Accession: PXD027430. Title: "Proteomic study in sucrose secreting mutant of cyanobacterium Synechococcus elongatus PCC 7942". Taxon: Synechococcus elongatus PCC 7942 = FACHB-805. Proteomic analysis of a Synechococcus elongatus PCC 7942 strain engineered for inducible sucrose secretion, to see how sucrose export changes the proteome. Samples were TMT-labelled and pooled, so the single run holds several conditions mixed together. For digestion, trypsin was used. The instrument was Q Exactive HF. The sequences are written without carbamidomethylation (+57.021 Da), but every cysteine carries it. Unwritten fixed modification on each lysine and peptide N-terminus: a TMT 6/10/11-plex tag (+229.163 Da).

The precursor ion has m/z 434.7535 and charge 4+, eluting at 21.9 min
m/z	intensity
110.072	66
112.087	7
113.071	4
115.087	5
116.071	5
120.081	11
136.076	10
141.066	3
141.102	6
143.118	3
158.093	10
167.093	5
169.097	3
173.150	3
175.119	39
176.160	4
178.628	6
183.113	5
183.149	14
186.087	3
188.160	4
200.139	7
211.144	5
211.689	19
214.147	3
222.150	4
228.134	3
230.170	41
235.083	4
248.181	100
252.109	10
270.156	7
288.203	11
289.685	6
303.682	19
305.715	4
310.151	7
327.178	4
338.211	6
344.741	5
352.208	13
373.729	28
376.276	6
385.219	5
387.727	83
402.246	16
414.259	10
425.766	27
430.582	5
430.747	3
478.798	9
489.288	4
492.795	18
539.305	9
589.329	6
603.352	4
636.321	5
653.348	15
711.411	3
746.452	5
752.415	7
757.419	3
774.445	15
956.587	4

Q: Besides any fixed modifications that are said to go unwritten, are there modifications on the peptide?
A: No modifications to list.

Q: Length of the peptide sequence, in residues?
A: Length: 13 residues.

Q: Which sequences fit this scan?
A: RGYPAPIVNHNLR 0.99

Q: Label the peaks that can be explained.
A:
- Imm-H, 110.072
- Imm-R-NH3, 112.087
- Imm-Y, 136.076
- int PA-CO, 141.102
- y1-NH3, 158.093
- int PA, 169.097
- y1, 175.119
- int PI-CO, 183.149
- int NL-CO, 200.139
- int PI, 211.144
- b2++, 222.150
- int NL, 228.134
- whole tag, 230.170
- int NH, 252.109
- y4++, 270.156
- y2, 288.203
- b3++, 303.682
- y5++, 327.178
- b4++, 352.208
- y3-NH3, 385.219
- b5++, 387.727
- y3, 402.246
- b7++, 492.795
- y4, 539.305
- b3-NH3, 589.329
- y5-NH3, 636.321
- y5, 653.348
- a5, 746.452
- y6, 752.415
- b5-NH3, 757.419
- b5, 774.445

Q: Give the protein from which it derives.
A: Deoxyribodipyrimidine photo-lyase (phr, P05327, Synechococcus sp.), residues 448 to 460 (other genes whose proteins hold it: 1).

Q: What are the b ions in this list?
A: b2, b3, b4, b5 and b7.

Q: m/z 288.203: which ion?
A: The ion at m/z 288.203 is y2, corresponding to the last 2 residues (LR), charge 1+.